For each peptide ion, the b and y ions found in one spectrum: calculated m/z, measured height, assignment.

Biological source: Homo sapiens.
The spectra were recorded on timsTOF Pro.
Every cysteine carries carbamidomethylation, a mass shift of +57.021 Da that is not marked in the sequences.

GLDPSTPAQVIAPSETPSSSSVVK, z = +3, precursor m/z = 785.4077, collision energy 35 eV
571.2722 (61%) <b6>,
602.8064 (90%) <y12++>,
606.3457 (100%) <y6>,
638.3250 (83%) <y13++>,
693.3777 (9%) <y7>,
790.4305 (59%) <y8>,
867.4207 (20%) <b9>,
891.4782 (66%) <y9>,
966.4891 (83%) <b10>,
986.5153 (52%) <y20++>,
1020.5208 (63%) <y10>,
1079.5731 (40%) <b11>,
1107.5529 (46%) <y11>,
1204.6056 (35%) <y12>

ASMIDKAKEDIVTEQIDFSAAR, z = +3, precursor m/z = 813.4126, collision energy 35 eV
403.2010 (49%) <b4>,
454.2352 (75%) <y8++>,
518.2279 (16%) <b5>,
545.2659 (61%) <b10++>,
551.2936 (37%) <y5>,
618.8146 (49%) <y11++>,
651.3421 (71%) <b12++>,
666.3206 (100%) <y6>,
717.3600 (36%) <b7>,
766.3873 (58%) <b14++>,
779.4046 (43%) <y7>,
845.4550 (43%) <b8>,
886.9586 (6%) <b16++>,
907.4632 (39%) <y8>,
974.4976 (49%) <b9>,
1018.5184 (25%) <y18++>,
1036.5059 (21%) <y9>,
1137.5535 (18%) <y10>,
1301.6770 (46%) <b12>

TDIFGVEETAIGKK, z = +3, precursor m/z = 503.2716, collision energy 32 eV
332.2292 (65%) <y3>,
445.3133 (100%) <y4>,
516.3504 (72%) <y5>,
534.2559 (74%) <b5>,
589.8244 (66%) <y11++>,
617.3981 (71%) <y6>,
746.4407 (68%) <y7>,
875.4833 (43%) <y8>,
1031.5731 (53%) <y10>

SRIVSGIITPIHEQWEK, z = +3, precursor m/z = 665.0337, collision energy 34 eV
464.2847 (76%) <b9++>,
485.2431 (50%) <y7++>,
533.7695 (100%) <y8++>,
543.3250 (41%) <b5>,
584.2933 (94%) <y9++>,
600.3464 (73%) <b6>,
637.8826 (90%) <b12++>,
713.4304 (79%) <b7>,
719.3359 (72%) <y5>,
826.5145 (49%) <b8>,
856.3948 (43%) <y6>,
859.4728 (66%) <b15++>,
927.5622 (87%) <b9>,
969.4789 (73%) <y7>,
1066.5316 (31%) <y8>,
1167.5793 (27%) <y9>

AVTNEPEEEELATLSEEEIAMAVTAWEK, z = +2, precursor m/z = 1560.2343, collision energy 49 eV
276.1554 (57%) <y2>,
533.2719 (61%) <y4>,
612.2988 (23%) <b6>,
634.3195 (67%) <y5>,
741.3414 (99%) <b7>,
804.4250 (71%) <y7>,
935.4655 (96%) <y8>,
1006.5026 (25%) <y9>,
1119.5867 (41%) <y10>,
1241.5532 (19%) <b11>,
1312.5903 (43%) <b12>,
1526.7220 (100%) <b14>,
1593.7465 (51%) <y14>,
1613.7540 (13%) <b15>

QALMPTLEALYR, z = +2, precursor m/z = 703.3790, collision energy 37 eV
200.1030 (39%) <b2>,
313.1870 (64%) <b3>,
444.2275 (60%) <b4>,
451.2664 (39%) <y3>,
522.3035 (83%) <y4>,
651.3461 (19%) <y5>,
764.4301 (44%) <y6>,
865.4778 (23%) <y7>,
962.5306 (100%) <y8>,
1093.5710 (14%) <y9>,
1206.6552 (45%) <y10>

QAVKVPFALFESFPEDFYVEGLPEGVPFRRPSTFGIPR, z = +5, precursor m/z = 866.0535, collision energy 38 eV
421.2502 (55%) <b8++>,
477.7922 (76%) <b9++>,
615.8477 (63%) <b11++>,
659.3637 (68%) <b12++>,
770.4559 (45%) <b7>,
841.4930 (37%) <b8>,
874.4781 (39%) <y8>,
954.5771 (68%) <b9>,
963.5391 (55%) <y17++>,
976.9933 (100%) <b17++>,
1106.1053 (48%) <y20++>,
1187.6370 (63%) <y21++>

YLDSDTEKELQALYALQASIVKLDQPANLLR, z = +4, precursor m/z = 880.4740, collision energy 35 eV
277.1547 (48%) <b2>,
342.2136 (76%) <y6++>,
515.3300 (23%) <y4>,
584.3458 (100%) <y10++>,
586.3671 (43%) <y5>,
597.7798 (35%) <b10++>,
661.8091 (60%) <b11++>,
683.4199 (5%) <y6>,
697.3277 (81%) <b12++>,
733.9381 (48%) <y13++>,
753.8698 (40%) <b13++>,
769.4567 (50%) <y14++>,
833.4860 (26%) <y15++>,
870.9200 (81%) <b15++>,
890.0280 (44%) <y16++>,
925.5466 (13%) <y17++>,
927.4620 (60%) <b16++>,
1007.0782 (13%) <y18++>,
1027.0099 (23%) <b18++>,
1039.5895 (28%) <y9>,
1063.6202 (44%) <y19++>,
1081.4684 (32%) <b9>

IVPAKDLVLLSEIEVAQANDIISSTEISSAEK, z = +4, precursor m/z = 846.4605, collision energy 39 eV
434.2245 (20%) <y4>,
521.2566 (55%) <y5>,
531.8497 (64%) <b10++>,
624.3715 (36%) <b6>,
634.3406 (100%) <y6>,
737.4556 (61%) <b7>,
760.9504 (29%) <b14++>,
763.3832 (69%) <y7>,
782.8887 (50%) <y15++>,
836.5240 (67%) <b8>,
846.0031 (62%) <b16++>,
864.4309 (39%) <y8>,
882.4365 (16%) <y17++>,
945.5510 (48%) <b18++>,
949.6081 (43%) <b9>,
951.4630 (76%) <y9>,
996.4920 (35%) <y19++>,
1038.4950 (36%) <y10>,
1062.6921 (51%) <b10>,
1116.6279 (30%) <b21++>,
1151.5790 (22%) <y11>,
1264.6631 (60%) <y12>,
1278.7667 (6%) <b12>,
1391.8508 (30%) <b13>

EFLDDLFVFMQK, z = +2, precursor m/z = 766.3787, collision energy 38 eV
277.1183 (57%) <b2>,
390.2024 (42%) <b3>,
406.2119 (40%) <y3>,
505.2293 (28%) <b4>,
553.2803 (24%) <y4>,
620.2562 (39%) <b5>,
652.3487 (100%) <y5>,
733.3403 (33%) <b6>,
799.4171 (62%) <y6>,
880.4087 (21%) <b7>,
912.5012 (20%) <y7>,
1027.5281 (26%) <y8>,
1142.5551 (39%) <y9>,
1255.6392 (8%) <y10>

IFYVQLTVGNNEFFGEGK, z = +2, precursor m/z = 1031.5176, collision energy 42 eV
424.2231 (60%) <b3>,
523.2915 (53%) <b4>,
537.2667 (79%) <y5>,
651.3501 (48%) <b5>,
764.4341 (30%) <b6>,
865.4818 (43%) <b7>,
964.5502 (53%) <b8>,
1098.4851 (100%) <y10>,
1135.6146 (39%) <b10>,
1197.5535 (52%) <y11>,
1298.6012 (82%) <y12>,
1638.8123 (83%) <y15>

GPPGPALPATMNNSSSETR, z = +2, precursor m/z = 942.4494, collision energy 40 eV
309.1557 (45%) <b4>,
477.2456 (100%) <b6>,
579.2733 (61%) <y5>,
590.3297 (81%) <b7>,
687.3824 (90%) <b8>,
758.4196 (40%) <b9>,
894.3912 (49%) <y8>,
990.5077 (45%) <b11>,
1294.5692 (78%) <y12>

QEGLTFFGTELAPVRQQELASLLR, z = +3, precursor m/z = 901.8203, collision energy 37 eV
258.1085 (46%) <b2>,
315.1299 (23%) <b3>,
428.2140 (67%) <b4>,
529.2617 (26%) <b5>,
529.3036 (58%) <y9++>,
672.4403 (48%) <y6>,
705.4148 (100%) <y12++>,
740.9333 (43%) <y13++>,
797.4754 (5%) <y14++>,
823.3985 (34%) <b7>,
861.9967 (41%) <y15++>,
912.5205 (55%) <y16++>,
941.0312 (88%) <y17++>,
1014.5655 (56%) <y18++>,
1088.0997 (53%) <y19++>,
1108.5709 (43%) <b20++>,
1138.6235 (47%) <y20++>,
1195.1655 (17%) <y21++>,
1223.6763 (29%) <y22++>,
1288.1976 (32%) <y23++>

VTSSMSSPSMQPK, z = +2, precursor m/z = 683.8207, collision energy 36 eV
375.1874 (69%) <b4>,
680.2920 (41%) <b7>,
687.3494 (37%) <y6>,
774.3815 (100%) <y7>,
861.4135 (59%) <y8>,
992.4540 (44%) <y9>,
1166.5181 (72%) <y11>,
1267.5657 (54%) <y12>